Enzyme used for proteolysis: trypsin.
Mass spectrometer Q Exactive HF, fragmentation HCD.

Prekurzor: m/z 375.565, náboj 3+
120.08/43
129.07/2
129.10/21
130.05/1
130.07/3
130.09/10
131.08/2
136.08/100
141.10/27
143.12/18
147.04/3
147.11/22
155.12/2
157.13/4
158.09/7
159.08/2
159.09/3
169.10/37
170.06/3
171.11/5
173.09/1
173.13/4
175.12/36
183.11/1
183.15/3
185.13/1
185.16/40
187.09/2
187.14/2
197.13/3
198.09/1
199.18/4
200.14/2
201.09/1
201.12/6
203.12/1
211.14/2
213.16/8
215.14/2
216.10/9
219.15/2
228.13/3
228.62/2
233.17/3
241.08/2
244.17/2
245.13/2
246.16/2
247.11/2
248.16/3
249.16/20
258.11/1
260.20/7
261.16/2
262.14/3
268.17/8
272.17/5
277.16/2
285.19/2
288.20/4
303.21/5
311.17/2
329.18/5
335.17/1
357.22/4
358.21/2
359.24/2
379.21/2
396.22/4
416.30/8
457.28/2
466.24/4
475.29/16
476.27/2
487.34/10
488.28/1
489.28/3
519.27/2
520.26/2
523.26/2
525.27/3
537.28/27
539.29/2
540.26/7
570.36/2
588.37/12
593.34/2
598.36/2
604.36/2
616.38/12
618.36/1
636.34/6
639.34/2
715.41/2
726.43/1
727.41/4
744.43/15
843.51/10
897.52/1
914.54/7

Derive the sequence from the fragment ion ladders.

The 3+ precursor ion, m/z 375.565, has neutral mass 1123.673 Da.

y series, read from the C-terminus, beginning at water plus a proton (19.018):
y1 147.11: +128.09 = K
y2 303.21: +156.10 = R
y3 416.30: +113.09 = L/I
y4 487.34: +71.04 = A
y5 616.38: +129.04 = E
y6 744.43: +128.05 = Q
y7 843.51: +99.08 = V
y8 914.54: +71.03 = A
From the final y ion to the whole peptide (MH+): 210.14 = a gap consistent with L/I + P

Sequence with mass gaps: [210.14 Da]AVQEALRK. Mass does not tell L from I, so L stands for either.

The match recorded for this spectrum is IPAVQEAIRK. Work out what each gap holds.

210.14 Da is IP, whose residues add up to 210.137.
The peptide's calculated mass is 1123.671 Da.

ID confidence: 99%
Peak identities: 129.10: y1-18; 130.09: y1-17; 147.11: y1; 183.15: a2; 200.14: y3-17(2+); 211.14: b2; 244.17: y4(2+); 303.21: y2; 416.30: y3; 487.34: y4; 616.38: y5; 726.43: y6-18; 727.41: y6-17; 744.43: y6; 843.51: y7; 897.52: y8-17; 914.54: y8